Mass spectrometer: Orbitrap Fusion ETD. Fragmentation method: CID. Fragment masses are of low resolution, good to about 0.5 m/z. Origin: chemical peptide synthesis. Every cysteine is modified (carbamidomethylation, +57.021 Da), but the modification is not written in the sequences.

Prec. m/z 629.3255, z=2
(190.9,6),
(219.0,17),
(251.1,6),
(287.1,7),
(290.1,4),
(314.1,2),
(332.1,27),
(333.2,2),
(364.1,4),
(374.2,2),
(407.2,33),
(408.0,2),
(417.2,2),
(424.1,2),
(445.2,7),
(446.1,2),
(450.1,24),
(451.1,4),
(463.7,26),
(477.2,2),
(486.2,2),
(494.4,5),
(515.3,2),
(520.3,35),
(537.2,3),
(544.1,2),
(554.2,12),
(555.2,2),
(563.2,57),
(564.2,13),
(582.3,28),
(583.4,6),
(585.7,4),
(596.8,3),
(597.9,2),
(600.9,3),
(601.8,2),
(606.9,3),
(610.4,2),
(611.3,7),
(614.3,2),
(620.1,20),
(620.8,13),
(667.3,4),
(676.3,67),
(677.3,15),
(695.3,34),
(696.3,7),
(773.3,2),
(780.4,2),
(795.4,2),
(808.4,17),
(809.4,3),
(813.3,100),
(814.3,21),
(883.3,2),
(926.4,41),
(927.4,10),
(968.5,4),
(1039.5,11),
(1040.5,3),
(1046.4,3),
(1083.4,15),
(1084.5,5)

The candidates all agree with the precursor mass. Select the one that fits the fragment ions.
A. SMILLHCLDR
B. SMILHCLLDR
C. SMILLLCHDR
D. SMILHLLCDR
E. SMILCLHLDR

SMILHLLCDR (D). Series b and y, matched ions: 15 for A, 15 for B, 13 for C, 19 for D and 13 for E.

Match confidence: firm
Fragment matches: a2+ 190.9, b2+ 219.0, y2+ 290.1, b3-H2O+ 314.1, b3+ 332.1, y6++ 407.2, a4+ 417.2, b4+ 445.2, b4+ isotope 446.1, y3+ 450.1, y3+ isotope 451.1, y7++ 463.7, y8++ 520.3, a5+ 554.2, y4+ 563.2, b5+ 582.3, b5+ isotope 583.4, precursor-H2O++ 620.1, a6+ 667.3, y5+ 676.3, b6+ 695.3, b6+ isotope 696.3, a7+ 780.4, b7+ 808.4, b7+ isotope 809.4, y6+ 813.3, y6+ isotope 814.3, y7+ 926.4, y7+ isotope 927.4, b8+ 968.5, y8+ 1039.5, y8+ isotope 1040.5, b9+ 1083.4, b9+ isotope 1084.5